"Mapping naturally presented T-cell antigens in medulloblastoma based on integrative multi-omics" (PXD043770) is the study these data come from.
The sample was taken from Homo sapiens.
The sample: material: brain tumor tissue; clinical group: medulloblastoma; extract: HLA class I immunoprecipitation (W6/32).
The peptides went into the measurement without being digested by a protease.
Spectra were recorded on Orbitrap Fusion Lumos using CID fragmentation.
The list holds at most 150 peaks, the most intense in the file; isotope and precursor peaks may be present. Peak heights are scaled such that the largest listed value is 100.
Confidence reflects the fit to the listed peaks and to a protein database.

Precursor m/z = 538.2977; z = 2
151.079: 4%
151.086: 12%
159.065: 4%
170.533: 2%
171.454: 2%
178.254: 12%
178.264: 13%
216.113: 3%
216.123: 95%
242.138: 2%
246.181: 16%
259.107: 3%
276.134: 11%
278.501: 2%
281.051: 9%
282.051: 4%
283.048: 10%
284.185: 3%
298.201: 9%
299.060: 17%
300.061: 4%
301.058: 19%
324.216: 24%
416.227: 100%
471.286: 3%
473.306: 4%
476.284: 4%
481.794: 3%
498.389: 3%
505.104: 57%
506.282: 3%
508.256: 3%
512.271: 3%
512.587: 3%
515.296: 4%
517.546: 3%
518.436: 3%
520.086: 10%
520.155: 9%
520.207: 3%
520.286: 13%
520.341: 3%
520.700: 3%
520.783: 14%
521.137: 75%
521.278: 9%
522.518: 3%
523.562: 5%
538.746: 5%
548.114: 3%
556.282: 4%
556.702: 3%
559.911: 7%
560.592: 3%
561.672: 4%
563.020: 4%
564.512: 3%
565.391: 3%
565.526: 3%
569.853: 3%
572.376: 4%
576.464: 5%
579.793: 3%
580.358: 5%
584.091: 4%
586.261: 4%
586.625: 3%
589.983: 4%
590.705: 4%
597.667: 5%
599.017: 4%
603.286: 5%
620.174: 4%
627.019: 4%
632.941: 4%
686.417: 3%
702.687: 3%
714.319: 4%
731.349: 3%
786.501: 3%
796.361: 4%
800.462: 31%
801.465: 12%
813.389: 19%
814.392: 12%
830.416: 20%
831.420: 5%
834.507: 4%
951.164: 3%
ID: FQNNVQVKV - 0.99
Modified residues: none | Molecular formula: C48H78N14O14 | Error: -1.3 ppm | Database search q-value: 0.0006 | Taxon: Homo sapiens | Precursor neutral mass: 1074.581 Da | Order not shown by the fragments: F1-Q2, K8-V9
Fragment matches:
ion	m/z
y(2)	246.18
b(2)-NH3	259.11
b(2)	276.13
y(4)	473.31
y(5)	572.38
b(5)-NH3	586.26
b(5)	603.29
y(6)	686.42
b(6)-NH3	714.32
b(6)	731.35
y(7)	800.46
y(7) M+1	801.47
b(7)-NH3	813.39
b(7)-NH3 M+1	814.39
b(7)	830.42
b(7) M+1	831.42